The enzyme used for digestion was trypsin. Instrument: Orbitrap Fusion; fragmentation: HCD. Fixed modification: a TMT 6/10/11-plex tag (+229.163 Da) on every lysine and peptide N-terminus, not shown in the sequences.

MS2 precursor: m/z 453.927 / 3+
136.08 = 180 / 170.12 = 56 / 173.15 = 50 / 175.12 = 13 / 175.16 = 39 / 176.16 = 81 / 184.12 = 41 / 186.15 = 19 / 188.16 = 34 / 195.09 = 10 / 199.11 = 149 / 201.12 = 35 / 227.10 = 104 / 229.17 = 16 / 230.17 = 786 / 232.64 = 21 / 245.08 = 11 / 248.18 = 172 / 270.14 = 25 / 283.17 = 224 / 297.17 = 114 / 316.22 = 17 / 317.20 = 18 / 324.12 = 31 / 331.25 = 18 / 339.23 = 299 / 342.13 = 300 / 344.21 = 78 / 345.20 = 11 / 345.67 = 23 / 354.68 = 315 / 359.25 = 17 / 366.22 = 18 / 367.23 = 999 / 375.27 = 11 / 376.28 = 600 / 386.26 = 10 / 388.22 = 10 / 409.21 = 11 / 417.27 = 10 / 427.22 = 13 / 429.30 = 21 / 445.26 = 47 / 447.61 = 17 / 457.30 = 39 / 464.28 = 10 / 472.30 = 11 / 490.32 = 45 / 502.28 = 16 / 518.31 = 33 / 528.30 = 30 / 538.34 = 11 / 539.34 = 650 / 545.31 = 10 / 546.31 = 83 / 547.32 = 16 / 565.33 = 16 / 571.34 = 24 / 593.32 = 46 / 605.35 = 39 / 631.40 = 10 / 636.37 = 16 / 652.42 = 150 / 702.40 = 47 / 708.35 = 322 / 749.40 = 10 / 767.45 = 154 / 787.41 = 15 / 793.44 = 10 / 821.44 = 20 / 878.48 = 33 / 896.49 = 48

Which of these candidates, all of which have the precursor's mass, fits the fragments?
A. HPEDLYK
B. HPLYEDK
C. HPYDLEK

Candidate A. The b and y ion matches total 14 for A, 6 for B and 6 for C.

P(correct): 99%
Assigned peaks: y(1) = 376.28, y(2) = 539.34, y(3) = 652.42, y(4) = 767.45, y(5) = 896.49, b(1) = 367.23, b(1) 2+ = 184.12, b(2) = 464.28, b(2) 2+ = 232.64, b(3) = 593.32, b(3) 2+ = 297.17, b(4) = 708.35, b(4) 2+ = 354.68, b(5) = 821.44, y(1)-NH3 = 359.25, y(5)-H2O = 878.48, b(4)-H2O 2+ = 345.67, a(1) = 339.23, a(3) = 565.33, a(5) = 793.44, internal PE-CO = 199.11, internal PE = 227.10, internal ED = 245.08, internal PED-H2O = 324.12, internal PED = 342.13, immonium Y = 136.08, tag ion = 230.17